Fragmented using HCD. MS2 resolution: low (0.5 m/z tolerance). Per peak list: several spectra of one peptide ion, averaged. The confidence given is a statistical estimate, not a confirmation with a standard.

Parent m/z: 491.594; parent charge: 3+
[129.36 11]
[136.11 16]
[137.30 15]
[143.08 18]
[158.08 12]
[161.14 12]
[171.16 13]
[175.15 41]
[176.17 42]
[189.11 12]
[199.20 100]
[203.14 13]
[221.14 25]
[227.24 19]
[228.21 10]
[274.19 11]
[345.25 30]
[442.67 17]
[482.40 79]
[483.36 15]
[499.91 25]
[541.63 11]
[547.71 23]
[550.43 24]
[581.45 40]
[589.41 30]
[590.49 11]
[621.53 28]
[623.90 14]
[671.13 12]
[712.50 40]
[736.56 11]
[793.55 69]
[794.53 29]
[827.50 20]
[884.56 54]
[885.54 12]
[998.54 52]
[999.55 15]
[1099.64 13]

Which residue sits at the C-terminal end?
Arginine, R.

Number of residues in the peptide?
Residue count: 13.

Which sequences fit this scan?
{"LIFTNGDMVHAVR": "99%"}

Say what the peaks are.
158.08,y1-NH3
175.15,y1
199.20,a2
227.24,b2
274.19,y2
345.25,y3
442.67,y8^2
482.40,y4
483.36,y4 13C
499.91,y9^2
550.43,y10^2
581.45,y5
589.41,b5
590.49,b5 13C
623.90,y11^2
712.50,y6
827.50,y7
884.56,y8
885.54,y8 13C
998.54,y9
999.55,y9 13C
1099.64,y10

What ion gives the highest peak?
The ion at m/z 199.20 is a2, corresponding to the first 2 residues (LI), charge 1+, minus CO.

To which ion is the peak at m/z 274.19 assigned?
m/z 274.19 is assigned as y2, that is, the last 2 residues (VR), charge 1+.

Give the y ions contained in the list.
y1, y2, y3, y4, y5, y6, y7, y8, y9, y10 and y11.